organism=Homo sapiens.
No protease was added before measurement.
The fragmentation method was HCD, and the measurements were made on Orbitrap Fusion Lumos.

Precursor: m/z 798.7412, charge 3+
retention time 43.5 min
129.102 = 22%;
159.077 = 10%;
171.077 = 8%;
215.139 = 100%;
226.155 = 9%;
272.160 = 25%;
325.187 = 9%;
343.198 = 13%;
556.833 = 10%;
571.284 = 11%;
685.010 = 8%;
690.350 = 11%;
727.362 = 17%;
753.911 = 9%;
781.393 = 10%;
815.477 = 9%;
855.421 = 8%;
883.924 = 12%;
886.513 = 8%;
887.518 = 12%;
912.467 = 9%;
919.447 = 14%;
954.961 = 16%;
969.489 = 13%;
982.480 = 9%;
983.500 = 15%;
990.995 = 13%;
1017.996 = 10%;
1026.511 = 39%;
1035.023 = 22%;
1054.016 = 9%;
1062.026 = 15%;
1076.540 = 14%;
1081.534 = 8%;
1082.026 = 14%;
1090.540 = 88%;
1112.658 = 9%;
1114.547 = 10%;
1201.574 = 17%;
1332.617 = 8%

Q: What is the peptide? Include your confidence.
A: TGLAAGAKTYKMSMANRGQNQPV
Conf.: 0.99
Other possibilities: n/a

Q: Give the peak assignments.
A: b2 159.077; y2 215.139; b3 272.160; b4-H2O 325.187; b4 343.198; y7-NH3 781.393; y8 912.467; b19²⁺ 969.489; y18-NH3²⁺ 982.480; y9 983.500; y18²⁺ 990.995; b20-NH3²⁺ 1017.996; b20²⁺ 1026.511; y20²⁺ 1062.026; b21-H2O²⁺ 1081.534; b21-NH3²⁺ 1082.026; b21²⁺ 1090.540; y10 1114.547; y11 1201.574; y12 1332.617